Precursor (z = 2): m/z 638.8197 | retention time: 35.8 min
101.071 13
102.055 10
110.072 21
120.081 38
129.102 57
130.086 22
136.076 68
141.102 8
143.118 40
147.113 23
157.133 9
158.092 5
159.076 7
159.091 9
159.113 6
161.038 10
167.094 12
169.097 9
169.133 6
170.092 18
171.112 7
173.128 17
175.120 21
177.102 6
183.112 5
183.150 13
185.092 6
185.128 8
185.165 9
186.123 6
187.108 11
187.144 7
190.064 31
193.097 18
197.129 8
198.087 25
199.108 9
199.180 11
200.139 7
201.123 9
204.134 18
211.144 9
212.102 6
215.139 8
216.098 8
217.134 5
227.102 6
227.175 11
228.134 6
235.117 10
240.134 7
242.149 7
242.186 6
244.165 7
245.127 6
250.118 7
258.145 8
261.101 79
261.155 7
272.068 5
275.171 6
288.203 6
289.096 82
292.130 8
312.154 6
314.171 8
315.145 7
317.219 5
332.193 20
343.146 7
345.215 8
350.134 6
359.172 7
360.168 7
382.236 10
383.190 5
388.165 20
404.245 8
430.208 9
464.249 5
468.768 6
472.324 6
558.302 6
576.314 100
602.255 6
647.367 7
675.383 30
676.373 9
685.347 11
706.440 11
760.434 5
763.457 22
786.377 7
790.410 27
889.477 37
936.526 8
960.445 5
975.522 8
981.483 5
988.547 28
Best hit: [Carbamidomethyl]-C[Carbamidomethyl]AVVDVPFGGAK
Match confidence: 70%
Alternatives: something unlisted (30%)
Observed mass: 1275.625 Da
Matched peaks: 147.113 [y1 +K], 275.171 [y3 +GA], 332.193 [y4 +G], 576.314 [y6 +PF], 675.383 [y7 +V], 790.410 [y8 +D], 889.477 [y9 +V], 988.547 [y10 +V], 289.096 [b2 +[Carbamidomethyl]-C[Carbamidomethyl]A], 388.165 [b3 +V], 602.255 [b5 +VD], 129.102 [y1-18], 130.086 [y1-17], 200.139 [y2-18], 201.123 [y2-17], 258.145 [y3-17], 190.064 [a1], 261.101 [a2], 360.168 [a3], 143.118 [int AV-28], 169.133 [int VP-28], 171.112 [int AV], 197.129 [int VP], 217.134 [int PF-28], 245.127 [int PF], 312.154 [int DVP], 314.171 [int VVD], 359.172 [int PFGG], 430.208 [int PFGGA], 120.081 [immonium F]

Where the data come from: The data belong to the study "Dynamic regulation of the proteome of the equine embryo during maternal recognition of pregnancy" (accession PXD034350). The sample derives from Equus caballus. The study examines how the proteome and transcriptome of the equine embryo change during maternal recognition of pregnancy. Embryos were collected by uterine flushing from mares on days 10 to 13 after ovulation, and proteins were compared mainly between small (≤5 mm) and large (≥7 mm) embryos. Conditions of this sample: material: embryo (conceptus). Proteolysis was carried out with trypsin. How were the spectra acquired? On Q Exactive HF, using HCD.